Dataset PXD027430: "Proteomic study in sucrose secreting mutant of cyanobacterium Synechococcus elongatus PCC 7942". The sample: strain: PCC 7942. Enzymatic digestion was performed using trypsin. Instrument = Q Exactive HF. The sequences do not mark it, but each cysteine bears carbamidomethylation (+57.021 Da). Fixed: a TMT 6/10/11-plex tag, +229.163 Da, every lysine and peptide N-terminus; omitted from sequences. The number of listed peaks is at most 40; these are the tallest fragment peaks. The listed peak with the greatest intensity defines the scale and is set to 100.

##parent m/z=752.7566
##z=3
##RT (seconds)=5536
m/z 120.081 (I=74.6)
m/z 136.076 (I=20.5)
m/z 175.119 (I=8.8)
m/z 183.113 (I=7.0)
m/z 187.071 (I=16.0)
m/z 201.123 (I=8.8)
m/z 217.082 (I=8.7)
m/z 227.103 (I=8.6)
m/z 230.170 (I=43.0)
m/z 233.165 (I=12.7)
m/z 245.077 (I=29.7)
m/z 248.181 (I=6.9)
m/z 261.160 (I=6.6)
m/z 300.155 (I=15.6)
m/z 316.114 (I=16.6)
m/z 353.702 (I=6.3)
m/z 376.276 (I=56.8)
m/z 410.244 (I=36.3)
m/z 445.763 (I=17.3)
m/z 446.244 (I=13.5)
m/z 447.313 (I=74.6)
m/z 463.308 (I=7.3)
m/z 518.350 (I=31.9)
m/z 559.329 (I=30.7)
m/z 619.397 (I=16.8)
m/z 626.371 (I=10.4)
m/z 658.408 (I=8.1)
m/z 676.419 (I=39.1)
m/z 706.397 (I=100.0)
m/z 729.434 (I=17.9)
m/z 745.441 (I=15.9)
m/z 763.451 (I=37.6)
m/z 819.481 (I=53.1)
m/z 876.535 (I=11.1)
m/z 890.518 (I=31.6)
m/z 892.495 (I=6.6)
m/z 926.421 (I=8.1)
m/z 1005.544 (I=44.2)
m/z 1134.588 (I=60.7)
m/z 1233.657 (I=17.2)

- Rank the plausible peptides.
  SELFIADEVFLSGTAAK
Match confidence: firm, 99%

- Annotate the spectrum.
    706.397 b_4
  120.081 imm. F
  447.313 y_2
  1134.588 b_8
  376.276 y_1
  819.481 b_5
  1005.544 b_7
  230.170 cleaved tag
  676.419 y_5
  763.451 y_6
  518.350 y_3
  890.518 b_6
  559.329 b_3
  245.077 int DE
  1233.657 b_9
  619.397 y_4
  316.114 int ADE
  187.071 int AD
  745.441 y_6-H2O
  300.155 int IAD
  446.244 b_2
  233.165 int LF-CO
  876.535 y_7
  201.123 int LS
  217.082 int DE-CO
  658.408 y_5-H2O
  183.113 int LS-H2O
  261.160 int LF

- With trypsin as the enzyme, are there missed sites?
  No, none.